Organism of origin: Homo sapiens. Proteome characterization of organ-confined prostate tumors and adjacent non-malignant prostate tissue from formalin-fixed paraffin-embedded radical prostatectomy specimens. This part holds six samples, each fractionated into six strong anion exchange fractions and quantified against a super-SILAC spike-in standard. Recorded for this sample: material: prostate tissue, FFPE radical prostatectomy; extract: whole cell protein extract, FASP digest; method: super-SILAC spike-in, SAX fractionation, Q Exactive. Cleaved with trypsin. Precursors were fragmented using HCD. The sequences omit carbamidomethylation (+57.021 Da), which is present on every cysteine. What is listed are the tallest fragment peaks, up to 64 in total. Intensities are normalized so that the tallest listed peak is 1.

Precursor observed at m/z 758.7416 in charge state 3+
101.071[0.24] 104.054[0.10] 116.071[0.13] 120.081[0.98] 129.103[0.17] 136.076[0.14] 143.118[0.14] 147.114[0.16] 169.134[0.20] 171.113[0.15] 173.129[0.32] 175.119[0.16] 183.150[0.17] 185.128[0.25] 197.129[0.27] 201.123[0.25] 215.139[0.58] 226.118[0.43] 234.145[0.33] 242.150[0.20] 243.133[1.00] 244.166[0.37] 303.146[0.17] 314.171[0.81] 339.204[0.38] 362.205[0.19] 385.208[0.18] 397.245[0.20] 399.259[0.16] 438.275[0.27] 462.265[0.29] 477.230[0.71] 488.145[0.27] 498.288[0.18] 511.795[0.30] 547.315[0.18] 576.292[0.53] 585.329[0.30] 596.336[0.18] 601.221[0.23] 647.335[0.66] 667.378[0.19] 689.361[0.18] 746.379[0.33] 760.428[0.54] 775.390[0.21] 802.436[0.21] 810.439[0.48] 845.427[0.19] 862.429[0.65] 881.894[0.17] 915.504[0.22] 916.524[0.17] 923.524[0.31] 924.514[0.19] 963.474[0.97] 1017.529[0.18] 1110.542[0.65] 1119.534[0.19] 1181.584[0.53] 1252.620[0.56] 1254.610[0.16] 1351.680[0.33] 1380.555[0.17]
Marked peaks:
- 147.114: y1 +K
- 234.145: y2 +S
- 362.205: y3 +Q
- 477.230: y4 +D
- 576.292: y5 +V
- 647.335: y6 +A
- 775.390: y7 +Q
- 862.429: y8 +S
- 963.474: y9 +T
- 1110.542: y10 +F
- 1181.584: y11 +A
- 1252.620: y12 +A
- 1351.680: y13 +V
- 243.133: b2 +LE
- 314.171: b3 +A
- 498.288: b5 +LA
- 585.329: b6 +S
- 810.439: b8 +PQ
- 923.524: b9 +I
- 129.103: y1-H2O
- 215.139: a2
- 143.118: int(VA-CO)
- 171.113: int(VA)
- 185.128: int(AL)
- 226.118: int(PQ)
- 242.150: int(QI)
- 339.204: int(PQI)
- 385.208: int(EALA)
- 438.275: int(PQIV)
- 101.071: imm. Q
- 120.081: imm. F
Possible identities:
1. LEALASPQIVAAFTSQAVDQSK: almost certain, 99%
Modifications: none | Calculated monoisotopic mass: 2273.1903 Da | Mass error: +5.6 ppm | Intensity explained: 65% | Cleavages seen: 18 of 21 | Species: Homo sapiens | Precursor neutral mass: 2273.203 Da | Stretches of unproven order: L1-E2, L4-A5, P7-Q8